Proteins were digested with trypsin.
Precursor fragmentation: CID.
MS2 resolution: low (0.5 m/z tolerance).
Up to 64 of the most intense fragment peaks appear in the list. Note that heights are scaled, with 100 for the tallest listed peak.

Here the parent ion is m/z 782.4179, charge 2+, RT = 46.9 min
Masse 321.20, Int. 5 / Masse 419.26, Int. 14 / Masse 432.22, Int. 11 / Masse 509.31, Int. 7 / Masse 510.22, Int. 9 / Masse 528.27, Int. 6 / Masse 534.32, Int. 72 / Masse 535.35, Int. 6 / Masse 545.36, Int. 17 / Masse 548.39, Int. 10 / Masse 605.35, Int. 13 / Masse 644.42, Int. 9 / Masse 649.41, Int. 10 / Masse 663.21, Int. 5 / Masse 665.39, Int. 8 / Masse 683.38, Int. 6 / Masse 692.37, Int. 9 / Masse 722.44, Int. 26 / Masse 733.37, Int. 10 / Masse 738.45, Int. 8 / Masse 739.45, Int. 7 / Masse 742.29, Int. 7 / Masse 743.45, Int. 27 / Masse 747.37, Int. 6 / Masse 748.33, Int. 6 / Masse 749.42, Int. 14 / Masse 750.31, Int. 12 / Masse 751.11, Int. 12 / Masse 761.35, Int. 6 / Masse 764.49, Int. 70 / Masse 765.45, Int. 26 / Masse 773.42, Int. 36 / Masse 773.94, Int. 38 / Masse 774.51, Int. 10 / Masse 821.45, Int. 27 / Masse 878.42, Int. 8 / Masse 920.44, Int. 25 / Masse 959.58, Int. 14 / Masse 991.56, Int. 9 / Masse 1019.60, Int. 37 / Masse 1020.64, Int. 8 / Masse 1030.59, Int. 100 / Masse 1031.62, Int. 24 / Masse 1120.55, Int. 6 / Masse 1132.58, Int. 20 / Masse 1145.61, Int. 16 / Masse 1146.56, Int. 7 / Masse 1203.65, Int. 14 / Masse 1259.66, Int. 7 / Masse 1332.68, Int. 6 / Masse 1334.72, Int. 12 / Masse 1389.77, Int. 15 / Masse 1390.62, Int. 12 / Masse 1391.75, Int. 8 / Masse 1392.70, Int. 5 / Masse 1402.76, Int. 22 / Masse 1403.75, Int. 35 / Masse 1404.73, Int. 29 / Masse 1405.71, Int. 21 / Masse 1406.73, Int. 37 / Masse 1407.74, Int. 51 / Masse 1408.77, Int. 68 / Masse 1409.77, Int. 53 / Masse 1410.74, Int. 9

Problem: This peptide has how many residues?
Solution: It has 12 residues.

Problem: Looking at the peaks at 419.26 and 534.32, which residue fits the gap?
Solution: Gap 115.06: aspartate (D), residue mass 115.03.

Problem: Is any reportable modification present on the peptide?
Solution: Yes, as follows: a TMTpro tag on the N-terminus.

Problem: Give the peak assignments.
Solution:
- 432.22: y4
- 545.36: y5
- 644.42: y6
- 743.45: y7
- 959.58: y9
- 1030.59: y10
- 1145.61: y11
- 419.26: b1
- 534.32: b2
- 605.35: b3
- 692.37: b4
- 821.45: b5
- 920.44: b6
- 1019.60: b7
- 1132.58: b8
- 1203.65: b9
- 1389.77: b11
- 528.27: y5-NH3
- 991.56: a7
- 773.42: parent-H2O++
- 535.35: b2 isotope
- 1020.64: b7 isotope
- 1031.62: y10 isotope
- 1146.56: y11 isotope
- 1390.62: b11 isotope

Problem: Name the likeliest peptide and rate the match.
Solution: (+304.21)-NDASEVVLAGER
Estimated confidence: very high

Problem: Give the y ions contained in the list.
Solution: y4, y5, y6, y7, y9, y10 and y11.